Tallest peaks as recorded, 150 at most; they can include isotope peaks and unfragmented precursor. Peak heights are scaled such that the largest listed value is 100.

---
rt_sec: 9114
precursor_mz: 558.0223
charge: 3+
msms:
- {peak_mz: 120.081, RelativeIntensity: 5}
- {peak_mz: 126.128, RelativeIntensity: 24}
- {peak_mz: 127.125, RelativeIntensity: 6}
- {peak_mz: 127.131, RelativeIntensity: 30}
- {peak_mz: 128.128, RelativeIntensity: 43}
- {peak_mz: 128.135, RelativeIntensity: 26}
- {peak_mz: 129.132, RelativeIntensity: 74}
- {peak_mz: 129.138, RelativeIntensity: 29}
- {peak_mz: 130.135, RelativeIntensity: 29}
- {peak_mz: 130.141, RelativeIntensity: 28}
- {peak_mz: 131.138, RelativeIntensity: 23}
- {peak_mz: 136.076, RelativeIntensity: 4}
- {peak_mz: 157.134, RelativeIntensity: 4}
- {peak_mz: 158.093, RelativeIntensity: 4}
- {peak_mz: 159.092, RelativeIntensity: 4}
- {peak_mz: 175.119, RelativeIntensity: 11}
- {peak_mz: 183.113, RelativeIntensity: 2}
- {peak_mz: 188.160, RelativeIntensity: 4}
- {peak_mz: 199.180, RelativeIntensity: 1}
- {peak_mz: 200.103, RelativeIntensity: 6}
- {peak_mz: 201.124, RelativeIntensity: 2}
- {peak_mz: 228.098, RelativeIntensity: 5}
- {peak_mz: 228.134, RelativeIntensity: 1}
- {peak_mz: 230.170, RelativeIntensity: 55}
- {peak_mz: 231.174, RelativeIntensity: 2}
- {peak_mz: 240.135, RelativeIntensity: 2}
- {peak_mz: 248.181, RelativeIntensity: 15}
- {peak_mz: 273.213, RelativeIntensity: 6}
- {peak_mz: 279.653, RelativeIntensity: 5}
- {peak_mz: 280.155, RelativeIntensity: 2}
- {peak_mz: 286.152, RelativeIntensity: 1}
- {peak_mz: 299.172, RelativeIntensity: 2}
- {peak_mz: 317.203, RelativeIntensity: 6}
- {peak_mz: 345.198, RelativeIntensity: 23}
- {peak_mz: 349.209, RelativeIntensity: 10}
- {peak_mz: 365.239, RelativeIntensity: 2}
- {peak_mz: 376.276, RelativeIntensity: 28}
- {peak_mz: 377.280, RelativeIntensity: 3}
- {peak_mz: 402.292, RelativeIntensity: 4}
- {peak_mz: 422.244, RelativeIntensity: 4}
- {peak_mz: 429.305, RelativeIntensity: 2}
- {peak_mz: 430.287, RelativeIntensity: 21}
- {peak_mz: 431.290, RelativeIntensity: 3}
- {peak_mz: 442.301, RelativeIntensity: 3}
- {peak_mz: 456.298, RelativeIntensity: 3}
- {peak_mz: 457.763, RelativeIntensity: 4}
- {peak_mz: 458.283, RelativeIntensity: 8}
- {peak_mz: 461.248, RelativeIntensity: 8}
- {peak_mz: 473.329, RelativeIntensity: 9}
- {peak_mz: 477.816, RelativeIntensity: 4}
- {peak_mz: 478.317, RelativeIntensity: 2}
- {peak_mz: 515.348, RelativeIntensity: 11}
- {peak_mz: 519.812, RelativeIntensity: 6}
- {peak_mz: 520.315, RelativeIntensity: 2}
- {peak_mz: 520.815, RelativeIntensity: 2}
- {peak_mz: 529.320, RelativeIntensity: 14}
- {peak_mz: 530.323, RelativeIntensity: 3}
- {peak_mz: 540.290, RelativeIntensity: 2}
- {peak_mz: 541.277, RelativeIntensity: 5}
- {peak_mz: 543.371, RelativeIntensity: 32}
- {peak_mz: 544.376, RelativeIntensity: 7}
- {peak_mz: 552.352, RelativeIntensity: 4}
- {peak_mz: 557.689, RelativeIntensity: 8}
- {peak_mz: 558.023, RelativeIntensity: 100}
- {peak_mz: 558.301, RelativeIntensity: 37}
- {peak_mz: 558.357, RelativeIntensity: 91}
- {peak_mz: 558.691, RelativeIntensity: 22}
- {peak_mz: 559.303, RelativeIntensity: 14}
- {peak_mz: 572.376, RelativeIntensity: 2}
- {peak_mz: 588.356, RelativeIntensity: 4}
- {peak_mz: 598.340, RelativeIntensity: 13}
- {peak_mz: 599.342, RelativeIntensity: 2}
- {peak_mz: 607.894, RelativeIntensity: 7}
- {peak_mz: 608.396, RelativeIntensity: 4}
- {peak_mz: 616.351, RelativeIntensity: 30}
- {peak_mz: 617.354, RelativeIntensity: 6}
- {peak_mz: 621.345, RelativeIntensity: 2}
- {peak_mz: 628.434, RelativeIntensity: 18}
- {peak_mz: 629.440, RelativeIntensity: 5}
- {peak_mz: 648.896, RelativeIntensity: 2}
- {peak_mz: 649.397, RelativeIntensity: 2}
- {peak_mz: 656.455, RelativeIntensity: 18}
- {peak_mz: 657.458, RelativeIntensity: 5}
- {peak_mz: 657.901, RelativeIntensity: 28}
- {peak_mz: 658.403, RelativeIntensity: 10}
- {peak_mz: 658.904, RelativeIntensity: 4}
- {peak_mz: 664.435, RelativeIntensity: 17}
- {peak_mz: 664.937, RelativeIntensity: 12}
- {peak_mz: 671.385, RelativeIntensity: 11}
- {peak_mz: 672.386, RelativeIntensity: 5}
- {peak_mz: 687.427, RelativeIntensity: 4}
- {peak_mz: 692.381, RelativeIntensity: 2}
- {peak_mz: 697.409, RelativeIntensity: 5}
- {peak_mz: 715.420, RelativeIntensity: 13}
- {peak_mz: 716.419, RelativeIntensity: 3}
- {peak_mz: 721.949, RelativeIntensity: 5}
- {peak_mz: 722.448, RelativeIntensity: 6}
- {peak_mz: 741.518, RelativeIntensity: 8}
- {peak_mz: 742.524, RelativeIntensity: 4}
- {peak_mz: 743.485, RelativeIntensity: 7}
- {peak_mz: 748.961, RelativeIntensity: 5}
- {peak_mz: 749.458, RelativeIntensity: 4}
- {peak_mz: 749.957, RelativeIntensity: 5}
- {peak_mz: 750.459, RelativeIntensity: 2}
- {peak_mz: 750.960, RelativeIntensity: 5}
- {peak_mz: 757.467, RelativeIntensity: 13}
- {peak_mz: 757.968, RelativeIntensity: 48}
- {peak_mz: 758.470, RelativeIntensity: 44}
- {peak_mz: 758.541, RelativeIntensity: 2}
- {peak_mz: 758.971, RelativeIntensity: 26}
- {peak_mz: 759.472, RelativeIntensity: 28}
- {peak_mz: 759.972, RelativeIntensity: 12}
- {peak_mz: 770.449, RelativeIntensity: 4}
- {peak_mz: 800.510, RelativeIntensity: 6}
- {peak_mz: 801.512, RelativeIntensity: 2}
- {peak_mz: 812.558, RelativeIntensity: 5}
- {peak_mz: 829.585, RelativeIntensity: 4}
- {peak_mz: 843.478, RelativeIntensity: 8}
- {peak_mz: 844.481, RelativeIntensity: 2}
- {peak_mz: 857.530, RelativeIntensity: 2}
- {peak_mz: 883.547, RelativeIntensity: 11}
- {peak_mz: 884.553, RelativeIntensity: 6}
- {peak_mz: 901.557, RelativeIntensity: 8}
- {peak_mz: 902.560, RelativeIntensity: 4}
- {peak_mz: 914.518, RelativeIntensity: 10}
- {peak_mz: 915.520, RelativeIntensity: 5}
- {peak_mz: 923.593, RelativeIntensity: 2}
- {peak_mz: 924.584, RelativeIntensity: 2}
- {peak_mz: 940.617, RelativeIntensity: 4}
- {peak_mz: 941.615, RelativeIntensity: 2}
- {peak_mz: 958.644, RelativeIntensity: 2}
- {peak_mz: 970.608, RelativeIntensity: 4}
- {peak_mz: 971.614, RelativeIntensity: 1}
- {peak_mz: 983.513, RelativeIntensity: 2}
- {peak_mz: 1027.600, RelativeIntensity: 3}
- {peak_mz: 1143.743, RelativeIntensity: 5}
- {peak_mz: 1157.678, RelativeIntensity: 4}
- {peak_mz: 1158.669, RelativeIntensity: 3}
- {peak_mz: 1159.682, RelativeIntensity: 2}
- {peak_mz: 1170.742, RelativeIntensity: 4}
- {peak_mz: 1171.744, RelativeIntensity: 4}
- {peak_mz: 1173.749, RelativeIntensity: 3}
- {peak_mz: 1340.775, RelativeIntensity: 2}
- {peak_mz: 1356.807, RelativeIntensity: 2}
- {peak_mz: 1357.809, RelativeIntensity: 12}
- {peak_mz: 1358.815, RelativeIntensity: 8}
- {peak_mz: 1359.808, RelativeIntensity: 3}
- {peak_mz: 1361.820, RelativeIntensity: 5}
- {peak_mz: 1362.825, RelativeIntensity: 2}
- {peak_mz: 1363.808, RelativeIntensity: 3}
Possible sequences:
- [TMT6plex]-DLASVQALLRK[TMT6plex] [99%]
PTMs: a TMT 6/10/11-plex tag on the N-terminus and a TMT 6/10/11-plex tag on K11; Calculated monoisotopic mass: 1671.0449 Da; Share of listed intensity explained: 58%; Backbone bonds with an ion: 9 of 10; Source protein: Spectrin alpha chain, non-erythrocytic 1 (SPTAN1, Q13813); Location: 286-296; Taxon: Homo sapiens; Precursor neutral mass: 1671.045 Da; Residues the ladder does not order: L9-R10
Ions assigned:
  126.13 tag reporter
  127.13 tag reporter
  127.13 tag reporter
  128.13 tag reporter
  128.14 tag reporter
  129.13 tag reporter
  129.14 tag reporter
  130.14 tag reporter
  130.14 tag reporter
  131.14 tag reporter
  230.17 tag ion
  231.17 tag ion M+1
  299.17 internal VQA
  317.20 a1
  345.20 b1
  376.28 y1
  377.28 y1 M+1
  430.29 a2
  431.29 a2 M+1
  458.28 b2
  515.35 y2-17
  529.32 b3
  530.32 b3 M+1
  552.35 precursor-17^3
  558.02 precursor^3
  558.36 precursor^3 M+1
  558.69 precursor^3 M+2
  572.38 y8^2
  588.36 a4
  598.34 b4-18
  599.34 b4-18 M+1
  607.89 y9^2
  608.40 y9^2 M+1
  616.35 b4
  617.35 b4 M+1
  628.43 y3-17
  629.44 y3-17 M+1
  648.90 b10^2
  649.40 b10^2 M+1
  664.44 y10^2
  664.94 y10^2 M+1
  687.43 a5
  697.41 b5-18
  715.42 b5
  716.42 b5 M+1
  741.52 y4-17
  742.52 y4-17 M+1
  758.54 y4
  812.56 y5-17
  829.59 y5
  843.48 b6
  844.48 b6 M+1
  914.52 b7
  915.52 b7 M+1
  940.62 y6-17
  941.62 y6-17 M+1
  1027.60 b8
  1143.74 y8

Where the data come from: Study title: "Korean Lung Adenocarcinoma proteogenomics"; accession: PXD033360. Taxon: Homo sapiens. Experimental condition: material: lung tissue; clinical group: never-smoker lung adenocarcinoma without EGFR or ALK alteration; extract: tryptic peptides, high-pH reversed-phase fraction, global proteome; fraction: 3. Digested with trypsin. The spectra come from Q Exactive, and fragmentation was by HCD.